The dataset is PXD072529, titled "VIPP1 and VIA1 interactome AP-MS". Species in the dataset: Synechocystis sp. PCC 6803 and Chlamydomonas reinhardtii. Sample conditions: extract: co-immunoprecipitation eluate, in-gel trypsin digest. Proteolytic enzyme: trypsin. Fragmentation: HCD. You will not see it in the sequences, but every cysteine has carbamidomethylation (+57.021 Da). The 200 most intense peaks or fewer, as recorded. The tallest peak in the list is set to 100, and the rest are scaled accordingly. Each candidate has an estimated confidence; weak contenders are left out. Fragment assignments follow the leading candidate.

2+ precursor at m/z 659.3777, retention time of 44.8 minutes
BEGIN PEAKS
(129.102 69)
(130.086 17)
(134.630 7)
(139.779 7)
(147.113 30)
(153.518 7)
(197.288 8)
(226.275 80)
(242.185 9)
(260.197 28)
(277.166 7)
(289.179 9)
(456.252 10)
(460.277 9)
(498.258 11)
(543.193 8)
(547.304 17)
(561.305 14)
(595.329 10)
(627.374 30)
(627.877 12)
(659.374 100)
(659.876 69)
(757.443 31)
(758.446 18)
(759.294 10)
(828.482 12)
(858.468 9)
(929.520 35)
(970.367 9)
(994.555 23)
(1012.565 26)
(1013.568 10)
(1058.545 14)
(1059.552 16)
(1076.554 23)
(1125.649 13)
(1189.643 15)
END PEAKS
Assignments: y(1) +K 147.113; y(2) +L 260.197; y(4) +AE 460.277; y(5) +S 547.304; y(7) +PL 757.443; y(8) +A 828.482; y(10) +M[+15.9949]T 1076.554; y(11) +L 1189.643; y(11)^2+ 595.329; b(2) +KL 242.185; b(5) +M[+15.9949]TA 561.305; b(8) +PLS 858.468; b(9) +A 929.520; b(10) +E 1058.545; y(1)-18 129.102; y(1)-17 130.086; y(10)-64 1012.565; y(10)-17 1059.552; y(11)-64 1125.649; b(9)-18^2+ 456.252; b(10)-64 994.555; precursor-64^2+ 627.374; precursor^2+ 659.374; int PLSAE 498.258; precursor-64^2+ M+1 627.877; precursor^2+ M+1 659.876; y(7) M+1 758.446; y(10)-64 M+1 1013.568
Interpretation: KLM[+15.9949]TAPLSAELK
Estimated confidence: 0.99
Other possibilities: none
Elemental formula: C58H104N14O18S; Precursor error: +2.6 ppm; Intensity explained: 82%; Bond coverage: 9 of 11; Protein match: Uncharacterized protein (CHLRE_01g040000v5, A8HMG7)